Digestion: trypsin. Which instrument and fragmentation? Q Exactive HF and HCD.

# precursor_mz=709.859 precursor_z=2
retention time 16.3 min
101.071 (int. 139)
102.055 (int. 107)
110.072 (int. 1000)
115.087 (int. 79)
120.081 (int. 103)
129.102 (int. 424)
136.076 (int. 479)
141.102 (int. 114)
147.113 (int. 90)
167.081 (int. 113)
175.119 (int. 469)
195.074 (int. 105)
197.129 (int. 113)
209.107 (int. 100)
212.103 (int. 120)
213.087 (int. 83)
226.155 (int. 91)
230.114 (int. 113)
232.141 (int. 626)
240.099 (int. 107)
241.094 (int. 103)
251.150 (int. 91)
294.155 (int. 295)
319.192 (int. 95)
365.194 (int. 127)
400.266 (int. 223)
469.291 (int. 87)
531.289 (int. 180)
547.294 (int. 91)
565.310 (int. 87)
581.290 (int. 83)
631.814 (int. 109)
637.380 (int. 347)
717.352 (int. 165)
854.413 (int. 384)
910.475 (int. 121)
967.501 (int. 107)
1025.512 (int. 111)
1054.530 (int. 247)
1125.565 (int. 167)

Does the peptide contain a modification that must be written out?
No, nothing to report.

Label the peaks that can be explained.
110.07 → immonium H
232.14 → y2
175.12 → y1
129.10 → a2
854.41 → y8
294.16 → b3
1054.53 → y10
531.29 → y5
1125.57 → y11
717.35 → y7
365.19 → b4
631.81 → y12^2
967.50 → y9
547.29 → b6-H2O
251.15 → IH internal
565.31 → b6

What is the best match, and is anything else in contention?
VGHASIHADLADGR [99%]

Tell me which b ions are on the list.
b3, b4 and b6.

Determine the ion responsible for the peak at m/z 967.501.
It is y9 at m/z 967.501: the last 9 residues (IHADLADGR), charge 1+.